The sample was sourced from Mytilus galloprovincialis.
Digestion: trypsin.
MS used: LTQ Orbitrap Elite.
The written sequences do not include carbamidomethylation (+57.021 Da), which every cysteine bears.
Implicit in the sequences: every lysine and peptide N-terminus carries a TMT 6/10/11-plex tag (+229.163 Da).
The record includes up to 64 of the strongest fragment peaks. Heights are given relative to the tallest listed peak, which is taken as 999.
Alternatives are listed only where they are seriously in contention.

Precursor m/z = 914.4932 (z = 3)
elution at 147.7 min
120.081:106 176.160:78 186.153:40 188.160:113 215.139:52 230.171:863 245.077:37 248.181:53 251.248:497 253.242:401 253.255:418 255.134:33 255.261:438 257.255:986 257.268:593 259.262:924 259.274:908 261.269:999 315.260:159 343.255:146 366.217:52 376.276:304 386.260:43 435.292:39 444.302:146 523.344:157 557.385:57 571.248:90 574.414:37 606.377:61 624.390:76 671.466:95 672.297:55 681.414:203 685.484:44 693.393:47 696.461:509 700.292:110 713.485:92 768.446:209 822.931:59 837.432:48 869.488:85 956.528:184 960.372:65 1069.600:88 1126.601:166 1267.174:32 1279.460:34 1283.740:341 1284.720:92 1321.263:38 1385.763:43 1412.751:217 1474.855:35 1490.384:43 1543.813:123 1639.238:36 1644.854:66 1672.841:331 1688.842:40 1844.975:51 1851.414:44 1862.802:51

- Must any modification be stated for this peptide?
  No, none to report.

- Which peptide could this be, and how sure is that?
  ITIRPPFNDEMELSTSGTFK (confident, 99%)

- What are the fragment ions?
  immonium F at 120.08; tag ion at 230.17; a1 at 315.26; b1 at 343.26; y1 at 376.28; b2 at 444.30; y2 at 523.34; b3 at 557.39; internal PPFND at 571.25; y3-H2O at 606.38; y3 at 624.39; y4 at 681.41; b4-NH3 at 696.46; internal PPFNDE at 700.29; b4 at 713.49; y5 at 768.45; y6 at 869.49; y7 at 956.53; y8 at 1069.60; b9 at 1283.74; b11 at 1543.81; a12 at 1644.85; b12 at 1672.84

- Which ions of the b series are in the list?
  b1, b2, b3, b4, b9, b11 and b12.

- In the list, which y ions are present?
  y1, y2, y3, y4, y5, y6, y7 and y8.

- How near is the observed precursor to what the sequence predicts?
  Since the calculated m/z is 914.4910, the error works out to +2.4 ppm.